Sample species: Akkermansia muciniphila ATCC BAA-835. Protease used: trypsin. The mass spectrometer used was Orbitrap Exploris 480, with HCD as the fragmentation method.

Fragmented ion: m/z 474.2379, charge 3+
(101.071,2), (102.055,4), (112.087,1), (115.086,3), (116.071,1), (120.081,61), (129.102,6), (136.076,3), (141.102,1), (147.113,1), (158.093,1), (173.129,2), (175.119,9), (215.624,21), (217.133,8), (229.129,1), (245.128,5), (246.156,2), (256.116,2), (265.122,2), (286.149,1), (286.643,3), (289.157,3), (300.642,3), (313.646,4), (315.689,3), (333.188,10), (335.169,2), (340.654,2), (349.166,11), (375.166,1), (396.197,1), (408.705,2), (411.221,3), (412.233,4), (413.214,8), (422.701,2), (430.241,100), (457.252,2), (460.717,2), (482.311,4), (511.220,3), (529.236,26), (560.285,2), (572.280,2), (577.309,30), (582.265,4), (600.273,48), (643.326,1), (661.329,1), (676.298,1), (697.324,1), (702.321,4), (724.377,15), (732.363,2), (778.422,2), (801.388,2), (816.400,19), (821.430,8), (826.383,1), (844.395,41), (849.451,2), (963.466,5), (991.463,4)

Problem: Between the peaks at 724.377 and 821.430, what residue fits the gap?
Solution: Peak-to-peak difference 97.053; matches proline (P), residue mass 97.053.

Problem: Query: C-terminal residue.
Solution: Arginine, R.

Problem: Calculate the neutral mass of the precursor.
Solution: Subtract 1.00728 from the m/z and multiply the result by 3: 1419.692 Da.

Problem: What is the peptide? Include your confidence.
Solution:
  ERQDAPFFPSAR (0.99)

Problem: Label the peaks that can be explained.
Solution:
y1: 175.119
y2: 246.156
y3: 333.188
y4: 430.241
y4^2: 215.624
y5: 577.309
y5^2: 289.157
y6: 724.377
y7: 821.430
y7^2: 411.221
b2: 286.149
b4: 529.236
b4^2: 265.122
b5: 600.273
b5^2: 300.642
b6: 697.324
b6^2: 349.166
b7: 844.395
b7^2: 422.701
b8: 991.463
y1-NH3: 158.093
y2-NH3: 229.129
y4-H2O: 412.233
y4-NH3: 413.214
y5-NH3: 560.285
b3-H2O: 396.197
b4-H2O^2: 256.116
b5-H2O: 582.265
b6-NH3^2: 340.654
b7-H2O: 826.383
a1: 102.055
a5: 572.280
a7: 816.400
a8: 963.466
internal-PF-CO: 217.133
internal-PF: 245.128
imm Q: 101.071
imm R-NH3: 112.087
imm F: 120.081

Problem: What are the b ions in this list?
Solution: b2, b4, b5, b6, b7 and b8.

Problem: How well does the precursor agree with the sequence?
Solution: Theoretical m/z 474.2371; mass error +1.7 ppm.